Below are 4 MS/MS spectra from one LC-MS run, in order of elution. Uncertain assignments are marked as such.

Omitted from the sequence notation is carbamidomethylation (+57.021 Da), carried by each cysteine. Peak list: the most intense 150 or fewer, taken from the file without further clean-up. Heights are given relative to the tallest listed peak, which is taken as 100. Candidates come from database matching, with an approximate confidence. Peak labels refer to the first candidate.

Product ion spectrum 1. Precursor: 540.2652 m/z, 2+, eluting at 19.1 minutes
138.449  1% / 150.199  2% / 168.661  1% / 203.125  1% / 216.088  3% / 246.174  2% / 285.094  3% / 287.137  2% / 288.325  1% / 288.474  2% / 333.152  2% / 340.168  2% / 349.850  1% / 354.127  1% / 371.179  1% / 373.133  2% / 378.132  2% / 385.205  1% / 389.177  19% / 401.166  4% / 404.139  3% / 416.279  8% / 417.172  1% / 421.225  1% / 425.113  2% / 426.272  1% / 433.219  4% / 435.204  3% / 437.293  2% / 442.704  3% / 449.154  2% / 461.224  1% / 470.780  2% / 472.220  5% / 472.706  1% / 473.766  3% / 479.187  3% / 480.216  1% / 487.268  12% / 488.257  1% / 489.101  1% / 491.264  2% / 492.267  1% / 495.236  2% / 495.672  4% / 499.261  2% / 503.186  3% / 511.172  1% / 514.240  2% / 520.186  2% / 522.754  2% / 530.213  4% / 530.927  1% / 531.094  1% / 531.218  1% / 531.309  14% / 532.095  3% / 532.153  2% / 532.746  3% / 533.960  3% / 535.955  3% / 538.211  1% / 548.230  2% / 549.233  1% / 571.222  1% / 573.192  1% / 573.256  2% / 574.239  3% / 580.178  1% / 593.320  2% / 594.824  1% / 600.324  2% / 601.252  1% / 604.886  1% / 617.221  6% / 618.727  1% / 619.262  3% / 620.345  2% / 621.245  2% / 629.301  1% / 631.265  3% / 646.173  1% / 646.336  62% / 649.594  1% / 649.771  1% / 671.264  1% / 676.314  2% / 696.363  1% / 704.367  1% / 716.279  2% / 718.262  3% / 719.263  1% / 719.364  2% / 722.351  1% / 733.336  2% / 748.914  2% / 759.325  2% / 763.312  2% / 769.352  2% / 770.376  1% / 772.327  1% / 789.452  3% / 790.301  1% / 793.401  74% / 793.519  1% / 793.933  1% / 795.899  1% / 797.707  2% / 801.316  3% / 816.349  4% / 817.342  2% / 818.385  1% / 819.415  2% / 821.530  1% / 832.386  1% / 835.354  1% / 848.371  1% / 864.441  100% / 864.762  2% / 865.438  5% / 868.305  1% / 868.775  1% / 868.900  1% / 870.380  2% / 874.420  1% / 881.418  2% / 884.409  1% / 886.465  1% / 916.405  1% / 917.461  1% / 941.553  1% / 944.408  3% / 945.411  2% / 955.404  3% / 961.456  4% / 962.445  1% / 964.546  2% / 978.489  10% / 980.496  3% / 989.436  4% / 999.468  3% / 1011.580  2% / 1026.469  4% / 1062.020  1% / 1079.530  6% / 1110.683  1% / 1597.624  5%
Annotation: none made
Putative IDs: no peptide assigned

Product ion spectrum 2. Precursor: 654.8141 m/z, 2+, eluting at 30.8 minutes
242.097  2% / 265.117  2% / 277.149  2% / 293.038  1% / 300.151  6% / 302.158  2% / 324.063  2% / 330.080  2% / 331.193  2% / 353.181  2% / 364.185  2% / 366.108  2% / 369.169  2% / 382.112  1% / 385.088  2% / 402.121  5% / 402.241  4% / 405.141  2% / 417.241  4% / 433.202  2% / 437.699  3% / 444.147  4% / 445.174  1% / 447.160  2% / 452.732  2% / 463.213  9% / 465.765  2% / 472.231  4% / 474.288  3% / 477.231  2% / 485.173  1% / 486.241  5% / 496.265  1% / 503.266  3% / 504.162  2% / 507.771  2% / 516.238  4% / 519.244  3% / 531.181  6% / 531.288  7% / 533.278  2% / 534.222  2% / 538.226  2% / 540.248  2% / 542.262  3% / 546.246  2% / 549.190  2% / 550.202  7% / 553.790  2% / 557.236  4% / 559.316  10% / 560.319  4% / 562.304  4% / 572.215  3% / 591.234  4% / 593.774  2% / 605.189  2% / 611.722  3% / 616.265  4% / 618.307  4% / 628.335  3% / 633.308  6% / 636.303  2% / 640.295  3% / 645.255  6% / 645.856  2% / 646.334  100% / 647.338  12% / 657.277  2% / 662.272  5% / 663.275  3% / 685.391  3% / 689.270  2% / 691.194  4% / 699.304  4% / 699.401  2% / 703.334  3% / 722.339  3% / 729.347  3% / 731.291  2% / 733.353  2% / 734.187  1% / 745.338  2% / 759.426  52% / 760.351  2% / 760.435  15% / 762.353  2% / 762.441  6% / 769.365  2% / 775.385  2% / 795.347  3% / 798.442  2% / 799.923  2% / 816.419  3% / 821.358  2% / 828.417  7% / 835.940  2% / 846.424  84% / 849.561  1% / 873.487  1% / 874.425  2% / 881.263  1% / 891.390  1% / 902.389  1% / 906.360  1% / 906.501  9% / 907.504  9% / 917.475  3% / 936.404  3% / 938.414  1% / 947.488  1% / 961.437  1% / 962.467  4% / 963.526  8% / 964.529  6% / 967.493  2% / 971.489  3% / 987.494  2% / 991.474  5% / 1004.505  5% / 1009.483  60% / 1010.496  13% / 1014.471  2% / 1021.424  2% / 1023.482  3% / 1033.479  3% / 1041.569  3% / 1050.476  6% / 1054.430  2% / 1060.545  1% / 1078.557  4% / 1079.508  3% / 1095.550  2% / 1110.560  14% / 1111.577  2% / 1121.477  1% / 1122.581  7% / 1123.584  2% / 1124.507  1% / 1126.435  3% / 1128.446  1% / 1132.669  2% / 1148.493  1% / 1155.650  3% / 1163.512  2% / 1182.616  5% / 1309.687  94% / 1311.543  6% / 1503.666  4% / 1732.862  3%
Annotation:
- y4, 402.241
- y5 +E, 531.288
- y8 +SID, 846.424
- y9 +Y, 1009.483
- y10 +L, 1122.581
- b3 +DAL, 300.151
- b4 +Y, 463.213
- y8-H2O, 828.417
- y9-H2O, 991.474
- b7-H2O, 760.351
- int(LYS), 364.185
- y10 iso1, 1123.584
Putative IDs:
1) DALYSIDEAVGR (confidence 45%)
2) none of these (confidence 55%)

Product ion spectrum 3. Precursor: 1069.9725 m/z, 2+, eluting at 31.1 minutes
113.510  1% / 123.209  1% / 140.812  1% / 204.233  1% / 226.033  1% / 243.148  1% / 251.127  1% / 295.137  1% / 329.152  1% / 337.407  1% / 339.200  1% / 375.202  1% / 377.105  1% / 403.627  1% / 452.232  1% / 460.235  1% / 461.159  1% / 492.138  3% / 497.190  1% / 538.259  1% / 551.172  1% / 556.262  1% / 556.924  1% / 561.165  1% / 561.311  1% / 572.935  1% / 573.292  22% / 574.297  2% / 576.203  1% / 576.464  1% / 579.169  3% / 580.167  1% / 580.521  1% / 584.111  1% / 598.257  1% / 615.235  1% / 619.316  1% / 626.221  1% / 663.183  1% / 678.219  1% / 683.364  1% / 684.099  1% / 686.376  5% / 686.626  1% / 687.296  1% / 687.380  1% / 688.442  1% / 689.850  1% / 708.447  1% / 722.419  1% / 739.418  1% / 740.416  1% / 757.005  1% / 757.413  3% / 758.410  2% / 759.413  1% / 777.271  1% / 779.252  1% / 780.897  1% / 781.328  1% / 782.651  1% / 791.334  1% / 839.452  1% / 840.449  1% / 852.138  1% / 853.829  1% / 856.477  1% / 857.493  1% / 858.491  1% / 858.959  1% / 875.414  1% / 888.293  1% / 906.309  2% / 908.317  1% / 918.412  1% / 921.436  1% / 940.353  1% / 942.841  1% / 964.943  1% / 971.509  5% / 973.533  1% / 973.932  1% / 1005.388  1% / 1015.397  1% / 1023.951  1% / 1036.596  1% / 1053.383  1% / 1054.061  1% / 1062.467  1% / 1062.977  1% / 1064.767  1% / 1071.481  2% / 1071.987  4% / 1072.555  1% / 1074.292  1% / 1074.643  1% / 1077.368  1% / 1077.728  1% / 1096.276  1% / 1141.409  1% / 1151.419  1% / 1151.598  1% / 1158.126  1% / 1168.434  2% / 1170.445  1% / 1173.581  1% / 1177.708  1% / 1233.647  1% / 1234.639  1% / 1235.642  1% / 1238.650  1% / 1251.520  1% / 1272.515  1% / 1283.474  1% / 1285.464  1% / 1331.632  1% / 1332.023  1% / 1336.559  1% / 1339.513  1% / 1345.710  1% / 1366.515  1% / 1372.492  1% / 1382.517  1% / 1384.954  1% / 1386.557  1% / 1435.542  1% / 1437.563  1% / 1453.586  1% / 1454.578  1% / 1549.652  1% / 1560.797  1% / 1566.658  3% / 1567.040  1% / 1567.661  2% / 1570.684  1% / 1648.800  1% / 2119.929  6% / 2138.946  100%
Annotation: none made
Putative IDs: no confident match

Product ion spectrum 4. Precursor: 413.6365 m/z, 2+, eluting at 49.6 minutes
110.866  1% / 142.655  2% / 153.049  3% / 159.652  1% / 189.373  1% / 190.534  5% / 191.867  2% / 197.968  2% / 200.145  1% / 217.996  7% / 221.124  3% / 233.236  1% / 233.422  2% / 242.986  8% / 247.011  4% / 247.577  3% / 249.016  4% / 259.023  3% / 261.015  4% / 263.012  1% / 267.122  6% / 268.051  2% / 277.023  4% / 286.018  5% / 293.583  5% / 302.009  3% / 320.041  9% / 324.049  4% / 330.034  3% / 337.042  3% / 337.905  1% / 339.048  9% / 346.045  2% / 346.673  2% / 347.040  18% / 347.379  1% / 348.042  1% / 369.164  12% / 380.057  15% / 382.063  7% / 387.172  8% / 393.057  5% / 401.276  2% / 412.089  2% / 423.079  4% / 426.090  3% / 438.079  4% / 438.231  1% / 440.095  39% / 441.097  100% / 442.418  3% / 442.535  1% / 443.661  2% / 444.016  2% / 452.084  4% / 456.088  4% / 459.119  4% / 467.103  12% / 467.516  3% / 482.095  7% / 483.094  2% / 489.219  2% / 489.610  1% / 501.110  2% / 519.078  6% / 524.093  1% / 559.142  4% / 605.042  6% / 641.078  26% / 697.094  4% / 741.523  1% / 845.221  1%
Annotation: none made
Putative IDs: none found

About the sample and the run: Taxonomy: Periconia digitata. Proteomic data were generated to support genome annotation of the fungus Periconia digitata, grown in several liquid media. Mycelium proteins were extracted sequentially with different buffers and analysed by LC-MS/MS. Recorded for this sample: strain: Y3 (CNCM I-4278); material: mycelium. Proteins were digested with trypsin. Acquired on timsTOF Pro.